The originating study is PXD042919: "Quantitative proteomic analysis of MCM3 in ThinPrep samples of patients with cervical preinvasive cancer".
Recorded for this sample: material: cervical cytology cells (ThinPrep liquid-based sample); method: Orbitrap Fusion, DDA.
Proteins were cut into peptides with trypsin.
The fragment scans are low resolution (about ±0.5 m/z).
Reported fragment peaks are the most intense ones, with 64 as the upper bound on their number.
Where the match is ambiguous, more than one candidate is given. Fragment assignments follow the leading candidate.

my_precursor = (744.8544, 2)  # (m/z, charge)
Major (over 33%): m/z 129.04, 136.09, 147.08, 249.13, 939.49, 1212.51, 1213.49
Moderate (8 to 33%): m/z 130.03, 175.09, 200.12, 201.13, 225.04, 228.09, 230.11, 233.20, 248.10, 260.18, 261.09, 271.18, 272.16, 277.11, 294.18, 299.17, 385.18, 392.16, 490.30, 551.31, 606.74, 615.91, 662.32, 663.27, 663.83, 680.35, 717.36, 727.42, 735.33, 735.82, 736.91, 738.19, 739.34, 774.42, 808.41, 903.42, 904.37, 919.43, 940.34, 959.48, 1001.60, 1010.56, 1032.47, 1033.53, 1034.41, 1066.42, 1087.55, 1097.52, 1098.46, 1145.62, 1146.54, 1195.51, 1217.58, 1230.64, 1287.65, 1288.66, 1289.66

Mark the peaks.
147.08 (y1); 294.18 (y2); 551.31 (y4); 680.35 (y5); 808.41 (y6); 939.49 (y7); 1010.56 (y8); 1097.52 (y9); 1212.51 (y10); 606.74 (y10 2+); 277.11 (b2); 392.16 (b3); 1066.42 (b9); 1195.51 (b10); 129.04 (y1-H2O); 662.32 (y5-H2O); 249.13 (a2); 735.82 (parent-H2O 2+); 940.34 (y7 M+1); 1098.46 (y9 M+1); 1213.49 (y10 M+1)

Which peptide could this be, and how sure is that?
YLDSAMQEKEFK
Assignment confidence: firm, 99%
Could also be: none found

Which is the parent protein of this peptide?
Chloride intracellular channel protein 3 (CLIC3, O95833), residues 205 to 216.

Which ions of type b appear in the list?
b2, b3, b9 and b10.